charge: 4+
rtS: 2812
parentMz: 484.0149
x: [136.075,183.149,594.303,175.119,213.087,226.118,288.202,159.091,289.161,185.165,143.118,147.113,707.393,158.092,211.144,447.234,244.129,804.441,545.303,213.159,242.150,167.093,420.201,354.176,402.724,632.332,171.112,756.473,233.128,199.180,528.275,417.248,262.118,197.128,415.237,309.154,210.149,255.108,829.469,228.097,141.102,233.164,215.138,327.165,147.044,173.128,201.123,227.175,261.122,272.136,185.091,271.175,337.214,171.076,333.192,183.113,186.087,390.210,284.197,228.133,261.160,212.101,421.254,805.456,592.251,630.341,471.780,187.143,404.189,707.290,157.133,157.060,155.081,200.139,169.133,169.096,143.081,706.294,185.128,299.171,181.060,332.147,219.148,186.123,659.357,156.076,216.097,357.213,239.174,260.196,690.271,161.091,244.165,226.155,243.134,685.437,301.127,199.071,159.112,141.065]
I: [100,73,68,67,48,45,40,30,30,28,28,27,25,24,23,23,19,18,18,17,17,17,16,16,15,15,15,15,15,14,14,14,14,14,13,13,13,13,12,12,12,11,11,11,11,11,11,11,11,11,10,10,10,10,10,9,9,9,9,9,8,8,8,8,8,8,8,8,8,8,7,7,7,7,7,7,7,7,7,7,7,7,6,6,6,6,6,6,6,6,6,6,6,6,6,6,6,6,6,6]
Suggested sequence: (+57.02)-ILHHTIGLPDFSQELR, probability 80%; else ILH(+57.02)HTIGLPDFSQELR, probability 5%
The fragments leave the site open.
Peak annotations for the first candidate: {"y1": 175.119, "y2": 288.202, "y3": 417.248, "y4": 545.303, "y5": 632.332, "y6++": 390.210, "b1": 171.112, "b2": 284.197, "b3": 421.254, "b5": 659.357, "b7": 829.469, "b7++": 415.237, "b8++": 471.780, "y1-NH3": 158.092, "y2-NH3": 271.175, "y4-NH3": 528.275, "a1": 143.118}

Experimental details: For digestion, trypsin was used. These are HCD spectra.